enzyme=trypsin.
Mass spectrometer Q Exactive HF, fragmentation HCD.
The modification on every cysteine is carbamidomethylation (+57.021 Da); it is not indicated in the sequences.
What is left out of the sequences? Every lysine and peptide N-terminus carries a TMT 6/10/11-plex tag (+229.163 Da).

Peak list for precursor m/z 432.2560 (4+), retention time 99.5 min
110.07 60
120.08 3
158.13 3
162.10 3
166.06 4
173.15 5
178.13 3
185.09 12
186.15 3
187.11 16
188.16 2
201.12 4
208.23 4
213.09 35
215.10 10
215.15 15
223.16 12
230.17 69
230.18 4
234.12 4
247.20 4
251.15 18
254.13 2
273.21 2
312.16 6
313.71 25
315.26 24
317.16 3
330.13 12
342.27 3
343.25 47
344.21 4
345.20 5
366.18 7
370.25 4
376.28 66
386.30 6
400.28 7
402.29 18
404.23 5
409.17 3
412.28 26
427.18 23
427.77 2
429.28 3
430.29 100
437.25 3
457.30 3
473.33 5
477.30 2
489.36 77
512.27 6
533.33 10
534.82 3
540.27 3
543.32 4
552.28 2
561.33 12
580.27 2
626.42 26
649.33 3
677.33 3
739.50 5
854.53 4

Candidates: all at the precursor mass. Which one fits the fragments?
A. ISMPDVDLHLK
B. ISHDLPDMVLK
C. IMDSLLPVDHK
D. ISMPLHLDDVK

Option A: ISMPDVDLHLK. b and y ions matched in the spectrum: 13 for A, 4 for B, 2 for C and 5 for D.

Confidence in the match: 99%
Fragment assignments: 376.28 [y1], 489.36 [y2], 626.42 [y3], 313.71 [y3^2], 739.50 [y4], 370.25 [y4^2], 854.53 [y5], 427.77 [y5^2], 477.30 [y6^2], 534.82 [y7^2], 343.25 [b1], 430.29 [b2], 561.33 [b3], 412.28 [b2-H2O], 543.32 [b3-H2O], 315.26 [a1], 402.29 [a2], 533.33 [a3], 185.09 [internal-PD-CO], 187.11 [internal-DV-CO], 213.09 [internal-PD], 215.10 [internal-DV], 223.16 [internal-LH-CO], 251.15 [internal-LH], 312.16 [internal-PDV], 330.13 [internal-DVD], 366.18 [internal-DLH], 427.18 [internal-PDVD], 540.27 [internal-PDVDL], 677.33 [internal-PDVDLH], 110.07 [imm. H], 230.17 [whole tag]